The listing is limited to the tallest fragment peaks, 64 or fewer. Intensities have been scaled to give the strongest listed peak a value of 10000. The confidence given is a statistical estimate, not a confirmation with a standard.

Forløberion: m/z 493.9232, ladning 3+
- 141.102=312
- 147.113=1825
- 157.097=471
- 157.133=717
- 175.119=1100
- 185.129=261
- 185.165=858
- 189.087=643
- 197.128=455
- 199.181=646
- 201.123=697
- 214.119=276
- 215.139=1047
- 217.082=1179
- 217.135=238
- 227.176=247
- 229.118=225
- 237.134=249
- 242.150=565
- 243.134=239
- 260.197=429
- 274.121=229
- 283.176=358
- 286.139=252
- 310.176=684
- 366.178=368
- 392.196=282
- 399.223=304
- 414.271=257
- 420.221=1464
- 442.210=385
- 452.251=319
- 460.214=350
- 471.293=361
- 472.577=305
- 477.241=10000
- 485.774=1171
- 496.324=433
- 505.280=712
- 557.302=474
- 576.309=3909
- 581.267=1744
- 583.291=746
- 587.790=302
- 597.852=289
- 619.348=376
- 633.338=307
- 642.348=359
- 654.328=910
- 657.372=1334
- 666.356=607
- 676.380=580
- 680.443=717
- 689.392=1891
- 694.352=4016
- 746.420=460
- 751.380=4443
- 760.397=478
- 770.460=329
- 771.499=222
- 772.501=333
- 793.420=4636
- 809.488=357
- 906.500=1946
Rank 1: DKLGDLSPAMAAYK, good
Mods: none; Monoisotopic mass: 1478.7439 Da; Intensity explained: 15%; Protein match: Gem-associated protein 5 (Gemin5, Q8BX17); Protein positions: 1260-1273; Protein's organism: Mus musculus; Observed mass: 1478.748 Da
Labelled peaks:
147.113  y1
310.176  y2
452.251  y4
583.291  y5
642.348  b6
654.328  y6
751.380  y7

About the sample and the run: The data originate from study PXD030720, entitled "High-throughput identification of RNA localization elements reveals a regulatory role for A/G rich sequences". Organism: Mus musculus. Recorded for this sample: material: RNA pull-down eluate from differentiated neuronal cell lysate; extract: desthiobiotinylated RNA affinity purification. The peptides result from digestion with trypsin. Instrument used: Q Exactive HF. These are deconvoluted peaks, so an ion of higher charge, the precursor included, can appear at its 1+ m/z.